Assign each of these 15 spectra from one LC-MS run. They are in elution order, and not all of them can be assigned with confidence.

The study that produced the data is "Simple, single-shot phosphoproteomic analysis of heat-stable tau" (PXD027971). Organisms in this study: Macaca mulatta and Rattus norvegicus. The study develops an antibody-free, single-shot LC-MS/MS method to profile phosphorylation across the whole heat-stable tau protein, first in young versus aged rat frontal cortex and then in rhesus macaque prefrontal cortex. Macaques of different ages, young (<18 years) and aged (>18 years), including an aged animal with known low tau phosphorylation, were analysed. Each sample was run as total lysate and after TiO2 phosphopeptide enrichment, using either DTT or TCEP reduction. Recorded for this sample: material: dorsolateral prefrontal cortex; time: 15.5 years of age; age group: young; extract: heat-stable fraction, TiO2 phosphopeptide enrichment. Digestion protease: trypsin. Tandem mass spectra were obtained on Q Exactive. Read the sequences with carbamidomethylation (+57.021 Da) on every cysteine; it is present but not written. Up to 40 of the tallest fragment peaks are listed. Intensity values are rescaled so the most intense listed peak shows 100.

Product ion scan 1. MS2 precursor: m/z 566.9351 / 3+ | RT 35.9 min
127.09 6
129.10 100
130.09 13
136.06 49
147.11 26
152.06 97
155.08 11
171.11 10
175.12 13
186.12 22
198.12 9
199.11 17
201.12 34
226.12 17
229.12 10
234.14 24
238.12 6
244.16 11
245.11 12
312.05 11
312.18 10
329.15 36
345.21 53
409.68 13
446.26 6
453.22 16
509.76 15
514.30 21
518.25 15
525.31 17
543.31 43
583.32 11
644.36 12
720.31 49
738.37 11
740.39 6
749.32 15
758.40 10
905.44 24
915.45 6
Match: KSVSS[Phospho]PTSSNTPTPTK
How sure: low
Also possible: KSVS[Phospho]SPTSSNTPTPTK, very low; KS[Phospho]VSSPTSSNTPTPTK, very low
Peaks accounted for for the first candidate: 129.10 y1-18, 130.09 y1-17, 147.11 y1, 198.12 b2-18, 199.11 b2-17, 345.21 y3, 446.26 y4, 525.31 y5-18, 543.31 y5, 644.36 y6, 740.39 y7-18, 749.32 b7-18, 758.40 y7, 915.45 y9-17

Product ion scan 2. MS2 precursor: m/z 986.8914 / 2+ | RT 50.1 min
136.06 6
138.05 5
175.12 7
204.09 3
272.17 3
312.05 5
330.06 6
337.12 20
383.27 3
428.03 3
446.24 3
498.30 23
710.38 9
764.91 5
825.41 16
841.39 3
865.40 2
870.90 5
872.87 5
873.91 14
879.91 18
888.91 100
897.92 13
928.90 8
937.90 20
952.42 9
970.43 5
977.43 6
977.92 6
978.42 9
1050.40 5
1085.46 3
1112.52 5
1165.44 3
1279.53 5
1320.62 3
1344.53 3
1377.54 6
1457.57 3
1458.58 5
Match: LLRDPDDASEAHGS[Phospho]SS[Phospho]R
How sure: very low
Also possible: LLRDPDDASEAHGS[Phospho]S[Phospho]SR, very low; LLRDPDDASEAHGSS[Phospho]S[Phospho]R, very low
Peaks accounted for for the first candidate: 175.12 y1, 383.27 b3, 498.30 b4, 710.38 b6, 825.41 b7, 937.90 precursor-98^2+, 1050.40 y10-98, 1112.52 b10, 1320.62 b12

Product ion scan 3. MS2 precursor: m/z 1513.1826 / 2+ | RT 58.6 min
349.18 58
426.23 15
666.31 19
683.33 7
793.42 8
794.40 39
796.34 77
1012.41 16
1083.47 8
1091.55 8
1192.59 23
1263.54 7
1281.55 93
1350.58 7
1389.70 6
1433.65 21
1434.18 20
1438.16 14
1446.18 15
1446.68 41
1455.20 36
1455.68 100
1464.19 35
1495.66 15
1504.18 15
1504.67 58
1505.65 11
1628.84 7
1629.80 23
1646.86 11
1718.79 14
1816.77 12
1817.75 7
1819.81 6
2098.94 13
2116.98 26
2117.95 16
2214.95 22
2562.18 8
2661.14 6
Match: QEKPAEKPAETPVATS[Phospho]PTATDSTSGDSSR
How sure: high
Mass error: -1.8 ppm | Species: Macaca mulatta
Peaks accounted for: 349.18 y3, 426.23 int(EKPA), 666.31 b6-17, 683.33 b6, 793.42 b7-18, 794.40 b7-17, 796.34 y8, 1012.41 y10, 1083.47 y11, 1091.55 b10-17, 1192.59 b11-17, 1263.54 y13-18, 1281.55 y13, 1350.58 y14-98, 1464.19 precursor-98^2+, 1504.18 precursor-18^2+, 1504.67 precursor-17^2+, 1646.86 b16-98, 1718.79 y18-98, 1816.77 y18, 1819.81 y19-98, 2116.98 y22-98, 2214.95 y22, 2562.18 b25

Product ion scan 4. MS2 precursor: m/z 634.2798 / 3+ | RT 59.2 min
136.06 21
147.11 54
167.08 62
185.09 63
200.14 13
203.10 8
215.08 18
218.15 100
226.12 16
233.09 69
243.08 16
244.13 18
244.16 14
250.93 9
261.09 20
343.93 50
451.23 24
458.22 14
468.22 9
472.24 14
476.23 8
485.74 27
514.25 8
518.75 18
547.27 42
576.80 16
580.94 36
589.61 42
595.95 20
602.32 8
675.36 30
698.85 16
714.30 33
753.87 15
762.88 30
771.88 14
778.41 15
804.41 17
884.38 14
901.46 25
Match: EMEDKVTS[Phospho]PEKAEEAK
How sure: very high
Mass error: +0.1 ppm
Peaks accounted for: 147.11 y1, 200.14 y2-18, 218.15 y2, 233.09 a2, 243.08 b2-18, 244.13 int(DK), 261.09 b2, 451.23 y8^2+, 458.22 y4-18, 472.24 int(EDKV), 476.23 y4, 485.74 y9-98^2+, 547.27 y5, 675.36 y6, 771.88 y14-98^2+, 804.41 y7, 901.46 y8

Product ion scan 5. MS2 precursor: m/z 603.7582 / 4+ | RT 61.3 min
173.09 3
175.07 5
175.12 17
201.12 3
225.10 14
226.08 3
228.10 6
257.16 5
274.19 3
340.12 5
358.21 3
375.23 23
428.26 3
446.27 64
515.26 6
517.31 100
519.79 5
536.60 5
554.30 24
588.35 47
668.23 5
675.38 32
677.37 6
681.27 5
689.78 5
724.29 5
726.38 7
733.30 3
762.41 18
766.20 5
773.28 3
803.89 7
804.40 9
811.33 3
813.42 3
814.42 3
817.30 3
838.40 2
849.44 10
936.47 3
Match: HSDS[Phospho]GSDSKHDATASSSSAAATVR
How sure: low
Also possible: HSDSGS[Phospho]DSKHDATASSSSAAATVR, very low; HSDSGSDSKHDAT[Phospho]ASSSSAAATVR, very low
Peaks accounted for for the first candidate: 173.09 int(AT), 175.07 int(SS), 175.12 y1, 201.12 int(TV), 225.10 b2, 257.16 y2-17, 274.19 y2, 340.12 b3, 358.21 y3-17, 375.23 y3, 428.26 y4-18, 446.27 y4, 517.31 y5, 588.35 y6, 668.23 b7-98, 675.38 y7, 689.78 b14-98^2+, 733.30 b15-98^2+, 762.41 y8, 766.20 b7, 773.28 b15-18^2+, 817.30 b16-17^2+, 849.44 y9, 936.47 y10

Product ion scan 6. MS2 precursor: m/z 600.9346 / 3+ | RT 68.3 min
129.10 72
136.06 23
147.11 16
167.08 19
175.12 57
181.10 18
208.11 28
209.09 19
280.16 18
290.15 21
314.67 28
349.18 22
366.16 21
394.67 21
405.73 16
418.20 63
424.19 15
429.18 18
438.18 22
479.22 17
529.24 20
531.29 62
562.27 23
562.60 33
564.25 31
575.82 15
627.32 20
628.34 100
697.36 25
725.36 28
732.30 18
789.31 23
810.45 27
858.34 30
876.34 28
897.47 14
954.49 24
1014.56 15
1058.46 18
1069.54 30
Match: QPSPSHDGSLS[Phospho]PLQDR
How sure: very high
Mass error: -1.1 ppm
Peaks accounted for: 175.12 y1, 208.11 b2-18, 209.09 b2-17, 290.15 y2, 314.67 y5^2+, 349.18 y6-98^2+, 366.16 b7-18^2+, 394.67 b8-18^2+, 405.73 y7-98^2+, 418.20 y3, 438.18 b9-18^2+, 479.22 b5-18, 531.29 y4, 628.34 y5, 697.36 y6-98, 732.30 b7-17, 789.31 b8-17, 810.45 y7-98, 876.34 b9-17, 897.47 y8-98, 954.49 y9-98

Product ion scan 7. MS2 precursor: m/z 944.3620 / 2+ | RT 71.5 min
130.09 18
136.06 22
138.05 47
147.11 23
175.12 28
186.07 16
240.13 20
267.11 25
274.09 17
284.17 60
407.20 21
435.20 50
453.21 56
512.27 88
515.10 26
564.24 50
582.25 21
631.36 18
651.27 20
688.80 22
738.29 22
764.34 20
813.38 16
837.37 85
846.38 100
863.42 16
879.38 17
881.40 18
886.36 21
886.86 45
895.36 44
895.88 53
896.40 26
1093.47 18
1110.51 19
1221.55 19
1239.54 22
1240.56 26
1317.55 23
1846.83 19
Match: ESVHES[Phospho]IDTMS[Phospho]PMHK
How sure: moderate
Also possible: ESVHES[Phospho]IDT[Phospho]MSPMHK, very low
Peaks accounted for for the first candidate: 130.09 y1-17, 147.11 y1, 284.17 y2, 435.20 b4-18, 453.21 b4, 512.27 y4, 564.24 b5-18, 582.25 b5, 651.27 b6-98, 813.38 y7-98, 879.38 b8-98, 895.36 precursor-98^2+

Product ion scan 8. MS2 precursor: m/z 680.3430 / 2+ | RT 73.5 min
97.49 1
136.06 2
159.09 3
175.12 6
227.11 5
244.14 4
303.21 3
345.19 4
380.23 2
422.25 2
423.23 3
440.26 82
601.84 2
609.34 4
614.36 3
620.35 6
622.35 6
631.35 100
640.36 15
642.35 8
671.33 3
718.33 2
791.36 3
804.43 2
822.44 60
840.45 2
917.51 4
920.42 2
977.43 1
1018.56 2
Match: SRTPSLPT[Phospho]PPAR
How sure: high
Mass error: +0.5 ppm | Species: Macaca mulatta
Peaks accounted for: 175.12 y1, 227.11 b2-17, 244.14 b2, 345.19 b3, 422.25 y4-18, 423.23 y4-17, 440.26 y4, 614.36 a6, 620.35 y6-98, 631.35 precursor-98^2+, 642.35 b6, 671.33 precursor-18^2+, 718.33 y6, 822.44 b8-98, 917.51 y9-98, 920.42 b8, 1018.56 y10-98

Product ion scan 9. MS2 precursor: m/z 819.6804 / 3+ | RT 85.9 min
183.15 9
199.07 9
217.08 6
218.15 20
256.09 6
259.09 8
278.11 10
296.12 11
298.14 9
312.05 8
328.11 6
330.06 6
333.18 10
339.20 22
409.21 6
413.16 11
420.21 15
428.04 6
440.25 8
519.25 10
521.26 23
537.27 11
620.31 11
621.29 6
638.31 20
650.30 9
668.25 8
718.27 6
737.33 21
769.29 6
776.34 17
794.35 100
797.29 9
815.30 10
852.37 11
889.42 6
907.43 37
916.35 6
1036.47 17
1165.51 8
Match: ESPLQT[Phospho]PAEDGSEELGSETSDAK
How sure: low
Also possible: ES[Phospho]PLQTPAEDGSEELGSETSDAK, very low; ESPLQTPAEDGS[Phospho]EELGSETSDAK, very low
Peaks accounted for for the first candidate: 199.07 b2-18, 217.08 b2, 218.15 y2, 259.09 int(EE), 296.12 b3-18, 298.14 int(PAE), 333.18 y3, 339.20 int(PLQ), 409.21 b4-18, 413.16 int(PAED), 420.21 y4, 521.26 y5, 537.27 b5-18, 638.31 b6-98, 650.30 y6, 718.27 b6-18, 737.33 y7, 776.34 y8-18, 794.35 y8, 852.37 y17-18^2+, 889.42 y9-18, 907.43 y9, 1036.47 y10, 1165.51 y11

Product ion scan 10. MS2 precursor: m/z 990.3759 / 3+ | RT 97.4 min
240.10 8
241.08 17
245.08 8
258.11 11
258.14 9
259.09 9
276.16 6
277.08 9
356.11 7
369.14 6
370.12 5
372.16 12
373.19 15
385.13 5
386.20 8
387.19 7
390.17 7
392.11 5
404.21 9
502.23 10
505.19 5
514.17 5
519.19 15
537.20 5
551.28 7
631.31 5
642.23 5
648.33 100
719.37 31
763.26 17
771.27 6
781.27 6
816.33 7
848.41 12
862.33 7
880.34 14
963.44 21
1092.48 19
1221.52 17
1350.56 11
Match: EM[Oxidation]LM[Oxidation]EDVGS[Phospho]EEEQEEEDEAPFQEK
How sure: very high
Mass error: +0.7 ppm
Peaks accounted for: 240.10 int(EQ-18), 245.08 int(ED), 258.11 int(EQ), 258.14 y2-18, 276.16 y2, 277.08 b2, 372.16 b3-18, 373.19 int(PFQ), 386.20 y3-18, 387.19 y3-17, 390.17 b3, 392.11 int(M[Oxidation]ED), 404.21 y3, 502.23 int(PFQE), 505.19 int(LM[Oxidation]ED), 519.19 b4-18, 537.20 b4, 551.28 y4, 631.31 y5-17, 648.33 y5, 719.37 y6, 763.26 b6-18, 781.27 b6, 848.41 y7, 862.33 b7-18, 880.34 b7, 963.44 y8, 1092.48 y9, 1221.52 y10, 1350.56 y11

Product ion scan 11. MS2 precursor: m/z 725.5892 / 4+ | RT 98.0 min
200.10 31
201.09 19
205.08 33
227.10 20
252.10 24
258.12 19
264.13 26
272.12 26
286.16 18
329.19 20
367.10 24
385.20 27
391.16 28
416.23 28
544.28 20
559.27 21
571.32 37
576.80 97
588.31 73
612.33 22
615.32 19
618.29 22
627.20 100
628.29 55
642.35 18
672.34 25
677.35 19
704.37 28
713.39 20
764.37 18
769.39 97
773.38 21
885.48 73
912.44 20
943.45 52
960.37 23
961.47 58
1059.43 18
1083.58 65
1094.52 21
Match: AAEAGGAEEQYGFLTT[Phospho]PTKQPGAQSPGR
How sure: low
Also possible: AAEAGGAEEQYGFLT[Phospho]TPTKQPGAQSPGR, very low; AAEAGGAEEQY[Phospho]GFLTTPTKQPGAQSPGR, very low
Peaks accounted for for the first candidate: 200.10 y4-17^2+, 264.13 y5-17^2+, 272.12 b3, 329.19 y3, 385.20 y8^2+, 416.23 y4, 544.28 y5, 612.33 y12^2+, 615.32 y6, 672.34 y7, 704.37 y14-98^2+, 769.39 y8, 1059.43 b11-18

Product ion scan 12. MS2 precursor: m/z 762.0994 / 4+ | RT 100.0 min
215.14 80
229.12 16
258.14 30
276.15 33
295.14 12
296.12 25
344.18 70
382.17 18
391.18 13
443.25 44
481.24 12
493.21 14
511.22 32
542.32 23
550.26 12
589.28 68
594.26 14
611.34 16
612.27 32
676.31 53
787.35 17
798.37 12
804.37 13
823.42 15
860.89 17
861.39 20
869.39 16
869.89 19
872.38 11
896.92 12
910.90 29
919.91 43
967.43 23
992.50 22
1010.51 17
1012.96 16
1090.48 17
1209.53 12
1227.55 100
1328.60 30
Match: TLEVVS[Phospho]PSQSVTGSAGHTPYYQSPTDEK
How sure: high
Also possible: TLEVVSPS[Phospho]QSVTGSAGHTPYYQSPTDEK, very low
Mass error: +1.1 ppm
Peaks accounted for for the first candidate: 215.14 b2, 229.12 int(EV), 258.14 y2-18, 276.15 y2, 344.18 b3, 391.18 y3, 443.25 b4, 542.32 b5, 589.28 y5, 611.34 b6-98, 676.31 y6, 787.35 y7-17, 804.37 y7, 869.39 y16^2+, 869.89 y16^2+ isotope, 910.90 y17-18^2+, 919.91 y17^2+, 967.43 y8, 1010.51 b10-98, 1012.96 y19^2+, 1090.48 b10-18, 1209.53 y10-18, 1227.55 y10, 1328.60 y11

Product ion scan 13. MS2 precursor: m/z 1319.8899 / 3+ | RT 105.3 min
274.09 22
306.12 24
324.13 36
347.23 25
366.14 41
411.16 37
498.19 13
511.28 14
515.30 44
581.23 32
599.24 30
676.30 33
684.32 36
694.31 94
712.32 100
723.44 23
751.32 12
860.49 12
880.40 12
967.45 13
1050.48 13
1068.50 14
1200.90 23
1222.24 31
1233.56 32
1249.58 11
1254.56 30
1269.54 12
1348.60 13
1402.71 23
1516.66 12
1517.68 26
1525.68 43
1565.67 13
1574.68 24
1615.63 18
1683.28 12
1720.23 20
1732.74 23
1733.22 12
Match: GEHSSTLPASTPS[Phospho]YTSGTSPTSLSSLEEDSDSS[Phospho]PSRR
How sure: low
Also possible: GEHSSTLPASTPSY[Phospho]TSGTSPTSLSSLEEDSDSS[Phospho]PSRR, very low
Peaks accounted for for the first candidate: 306.12 b3-18, 324.13 b3, 411.16 b4, 498.19 b5, 515.30 y4, 581.23 b6-18, 599.24 b6, 684.32 a7, 694.31 b7-18, 712.32 b7, 751.32 y6-18, 880.40 b9, 967.45 b10, 1050.48 b11-18, 1068.50 b11, 1574.68 y30-98^2+

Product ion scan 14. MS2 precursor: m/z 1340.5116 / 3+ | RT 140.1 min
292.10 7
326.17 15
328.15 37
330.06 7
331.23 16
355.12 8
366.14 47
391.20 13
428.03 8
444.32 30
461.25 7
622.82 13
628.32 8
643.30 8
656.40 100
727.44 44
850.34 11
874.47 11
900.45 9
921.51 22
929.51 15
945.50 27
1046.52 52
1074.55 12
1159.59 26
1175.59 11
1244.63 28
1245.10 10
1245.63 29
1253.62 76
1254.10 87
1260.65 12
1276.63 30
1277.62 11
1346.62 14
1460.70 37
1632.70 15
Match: IDEPS[Phospho]T[Phospho]PYHSMMGDDEDACSDTETTEAM[Oxidation]APDILAK
How sure: very low
Also possible: IDEPST[Phospho]PYHSMMGDDEDACS[Phospho]DTETTEAM[Oxidation]APDILAK, very low; IDEPSTPYHS[Phospho]MMGDDEDACS[Phospho]DTETTEAM[Oxidation]APDILAK, very low; IDEPST[Phospho]PYHS[Phospho]MMGDDEDACSDTETTEAM[Oxidation]APDILAK, very low
Peaks accounted for for the first candidate: 326.17 int(PDI), 331.23 y3, 444.32 y4, 656.40 y6, 727.44 y7, 874.47 y8, 945.50 y9, 1074.55 y10, 1175.59 y11, 1276.63 y12

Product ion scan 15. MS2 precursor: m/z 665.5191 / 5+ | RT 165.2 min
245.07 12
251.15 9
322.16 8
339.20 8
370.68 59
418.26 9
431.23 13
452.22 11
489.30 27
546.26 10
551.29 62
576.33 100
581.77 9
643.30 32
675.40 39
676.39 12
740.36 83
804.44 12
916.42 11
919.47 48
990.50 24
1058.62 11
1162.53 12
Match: HLSNVSSTGSIDMVDS[Phospho]PQLATLADEVSASLAK
How sure: very low
Also possible: HLSNVSSTGS[Phospho]IDMVDSPQLATLADEVSASLAK, very low; HLSNVSS[Phospho]TGSIDMVDSPQLATLADEVSASLAK, very low; HLSNVSSTGSIDMVDSPQLAT[Phospho]LADEVSASLAK, very low
Peaks accounted for for the first candidate: 245.07 int(DE), 251.15 b2, 339.20 int(PQL), 418.26 y4, 452.22 b4, 489.30 y5, 551.29 b5, 576.33 y6, 675.40 y7, 804.44 y8, 919.47 y9, 990.50 y10